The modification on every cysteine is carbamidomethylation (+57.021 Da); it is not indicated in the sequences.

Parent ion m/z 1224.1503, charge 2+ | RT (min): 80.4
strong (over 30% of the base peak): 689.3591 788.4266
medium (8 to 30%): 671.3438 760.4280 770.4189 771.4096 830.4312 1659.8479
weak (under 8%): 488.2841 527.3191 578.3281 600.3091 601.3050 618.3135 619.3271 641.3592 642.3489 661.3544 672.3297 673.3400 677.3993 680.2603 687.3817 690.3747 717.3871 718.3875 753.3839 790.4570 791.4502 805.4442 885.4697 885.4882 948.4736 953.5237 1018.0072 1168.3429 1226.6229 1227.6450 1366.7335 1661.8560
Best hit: FVATQAAVPPAEELAFTDSLITR
Probability: 60%
Also possible: none close
Measured neutral mass: 2446.286 Da
Fragment annotation: b8 at 788.4266, b7 at 689.3591, b8-18 at 770.4189, b8-17 at 771.4096, a8 at 760.4280, b7-18 at 671.3438, y15^2 at 830.4312, y15 at 1659.8479, b6-18 at 600.3091, b9 at 885.4882, b6 at 618.3135, b6-17 at 601.3050, y7 at 805.4442, b7-17 at 672.3297

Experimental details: Taxonomy: Homo sapiens. Conditions of this sample: material: esophagogastric junction tissue. Proteins were digested with trypsin. Instrument = autoflex.